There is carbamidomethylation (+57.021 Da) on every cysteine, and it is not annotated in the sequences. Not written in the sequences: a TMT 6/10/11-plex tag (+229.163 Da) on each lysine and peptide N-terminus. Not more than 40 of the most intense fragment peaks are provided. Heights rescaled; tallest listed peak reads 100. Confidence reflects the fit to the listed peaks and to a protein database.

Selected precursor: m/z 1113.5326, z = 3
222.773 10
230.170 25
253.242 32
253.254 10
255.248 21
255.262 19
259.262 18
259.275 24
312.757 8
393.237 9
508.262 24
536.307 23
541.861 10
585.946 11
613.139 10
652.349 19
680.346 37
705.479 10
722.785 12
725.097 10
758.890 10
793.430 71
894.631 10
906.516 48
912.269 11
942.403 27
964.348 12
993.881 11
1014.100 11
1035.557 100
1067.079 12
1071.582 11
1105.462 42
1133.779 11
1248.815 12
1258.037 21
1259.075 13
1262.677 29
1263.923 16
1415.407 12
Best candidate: YDATLIEINPMTEGATGQVYCMDCK
Reliability: probable
Modifications: only the fixed ones | Monoisotopic mass: 3337.5745 Da | Precursor mass error: +0.5 ppm | Cleavages seen: 10 of 24 | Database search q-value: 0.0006 | Source protein: Succinate--CoA ligase [ADP-forming] subunit beta, mitochondrial (MGAL_10B061959, A0A8B6DVC9) | Residues: 259-283 | Species: Mytilus galloprovincialis | Order not fixed by the main ion series: A3-T4, I8-N9, P10-V19, C21-D23, C24-K25
Peak assignments: {"1035.557": "b7", "793.430": "b5", "906.516": "b6", "1105.462": "y6", "680.346": "b4", "1262.677": "b9", "942.403": "y5", "230.170": "cleaved tag", "508.262": "b2", "536.307": "y2", "652.349": "a4", "393.237": "b1"}

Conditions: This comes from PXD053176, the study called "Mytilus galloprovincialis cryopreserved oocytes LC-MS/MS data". The sample originates from Mytilus galloprovincialis. The proteins had been digested by trypsin. Measurements were performed with LTQ Orbitrap Elite as the instrument.